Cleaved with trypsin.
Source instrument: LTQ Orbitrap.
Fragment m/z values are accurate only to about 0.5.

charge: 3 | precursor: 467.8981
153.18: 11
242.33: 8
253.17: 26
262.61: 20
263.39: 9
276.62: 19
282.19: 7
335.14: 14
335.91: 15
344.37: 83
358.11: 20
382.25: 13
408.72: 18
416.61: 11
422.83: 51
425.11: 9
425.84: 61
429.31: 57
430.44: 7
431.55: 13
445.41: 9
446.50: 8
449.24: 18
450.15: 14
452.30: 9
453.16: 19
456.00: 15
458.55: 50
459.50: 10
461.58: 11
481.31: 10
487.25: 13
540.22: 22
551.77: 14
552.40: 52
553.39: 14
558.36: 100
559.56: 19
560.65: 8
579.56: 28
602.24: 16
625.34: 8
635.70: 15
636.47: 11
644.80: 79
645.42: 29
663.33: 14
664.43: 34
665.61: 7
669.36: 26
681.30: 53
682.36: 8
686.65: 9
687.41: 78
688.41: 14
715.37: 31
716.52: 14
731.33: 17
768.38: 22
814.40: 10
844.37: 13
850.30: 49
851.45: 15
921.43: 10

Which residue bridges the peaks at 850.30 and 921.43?
They sit 71.13 apart, and that matches alanine (A) (residue mass 71.04).

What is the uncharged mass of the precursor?
The calculation (m/z − 1.00728) × 3 returns 1400.672 Da.

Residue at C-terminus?
K = lysine.

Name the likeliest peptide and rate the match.
LMHVAYEEFEK[Label:13C(6)], firm

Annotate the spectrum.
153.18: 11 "y1"
242.33: 8 "n/a"
253.17: 26 "n/a"
262.61: 20 "n/a"
263.39: 9 "n/a"
276.62: 19 "b5(2+)"
282.19: 7 "y2"
335.14: 14 "n/a"
335.91: 15 "n/a"
344.37: 83 "y5(2+)"
358.11: 20 "n/a"
382.25: 13 "b3"
408.72: 18 "n/a"
416.61: 11 "n/a"
422.83: 51 "b7(2+)"
425.11: 9 "n/a"
425.84: 61 "y6(2+)"
429.31: 57 "y3"
430.44: 7 "y3 13C"
431.55: 13 "n/a"
445.41: 9 "n/a"
446.50: 8 "n/a"
449.24: 18 "n/a"
450.15: 14 "n/a"
452.30: 9 "n/a"
453.16: 19 "n/a"
456.00: 15 "n/a"
458.55: 50 "n/a"
459.50: 10 "n/a"
461.58: 11 "y7(2+)"
481.31: 10 "b4"
487.25: 13 "b8(2+)"
540.22: 22 "n/a"
551.77: 14 "n/a"
552.40: 52 "b5"
553.39: 14 "b5 13C"
558.36: 100 "y4"
559.56: 19 "n/a"
560.65: 8 "n/a"
579.56: 28 "y9(2+)"
602.24: 16 "n/a"
625.34: 8 "b10(2+)"
635.70: 15 "n/a"
636.47: 11 "n/a"
644.80: 79 "y10(2+)"
645.42: 29 "n/a"
663.33: 14 "n/a"
664.43: 34 "n/a"
665.61: 7 "n/a"
669.36: 26 "n/a"
681.30: 53 "n/a"
682.36: 8 "n/a"
686.65: 9 "n/a"
687.41: 78 "y5"
688.41: 14 "y5 13C"
715.37: 31 "b6"
716.52: 14 "b6 13C"
731.33: 17 "n/a"
768.38: 22 "n/a"
814.40: 10 "n/a"
844.37: 13 "b7"
850.30: 49 "y6"
851.45: 15 "y6 13C"
921.43: 10 "y7"

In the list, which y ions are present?
y1, y2, y3, y4, y5, y6, y7, y9 and y10.

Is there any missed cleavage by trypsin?
None.

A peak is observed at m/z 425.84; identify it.
The ion observed at m/z 425.84 is y6(2+). It represents the last 6 residues (YEEFEK), charge 2+.